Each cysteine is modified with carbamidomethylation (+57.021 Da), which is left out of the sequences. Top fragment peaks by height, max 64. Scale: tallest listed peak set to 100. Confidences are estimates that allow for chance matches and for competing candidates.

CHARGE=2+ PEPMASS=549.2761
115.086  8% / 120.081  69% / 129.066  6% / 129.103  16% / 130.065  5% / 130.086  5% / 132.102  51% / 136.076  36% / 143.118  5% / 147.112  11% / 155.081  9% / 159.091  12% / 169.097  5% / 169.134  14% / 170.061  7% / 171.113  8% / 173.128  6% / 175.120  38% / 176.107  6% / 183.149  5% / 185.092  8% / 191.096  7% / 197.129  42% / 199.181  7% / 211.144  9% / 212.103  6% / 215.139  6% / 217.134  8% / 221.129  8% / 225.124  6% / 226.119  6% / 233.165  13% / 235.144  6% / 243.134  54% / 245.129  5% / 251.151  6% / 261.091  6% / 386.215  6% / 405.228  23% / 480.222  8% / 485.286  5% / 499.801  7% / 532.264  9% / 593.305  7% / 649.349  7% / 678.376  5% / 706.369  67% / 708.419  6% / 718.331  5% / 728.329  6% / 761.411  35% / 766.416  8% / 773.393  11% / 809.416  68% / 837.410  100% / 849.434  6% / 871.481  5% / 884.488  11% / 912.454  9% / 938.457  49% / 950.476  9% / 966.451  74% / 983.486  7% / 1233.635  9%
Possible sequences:
- FTRPFGMEI (confidence 0.99)
Modifications: none; Elemental formula: C51H76N12O13S; Error: +0.1 ppm; Bond coverage: 7 of 8; Protein: Phenylalanine--tRNA ligase alpha subunit (pheS, A0ABY3ZAG5); Taxon: Streptomyces rimosus; Precursor neutral mass: 1096.538 Da; Order taken from the database: P4-F5
Peak labels:
120.081	immonium F
132.102	y1
217.134	int. PF-28
221.129	a2
243.134	y2-18
245.129	int. PF
261.091	int. ME
405.228	b3
649.349	b5
678.376	a6
706.369	b6
809.416	a7
837.410	b7
849.434	y7
938.457	a8
950.476	y8
966.451	b8

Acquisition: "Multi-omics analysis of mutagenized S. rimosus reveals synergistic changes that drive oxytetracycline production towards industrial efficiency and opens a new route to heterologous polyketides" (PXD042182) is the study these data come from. This sample is of Streptomyces rimosus subsp. rimosus origin. The proteins were cleaved with trypsin. MS instrument: Q Exactive HF. Fragments with a clear isotope pattern were recalculated as singly charged ions.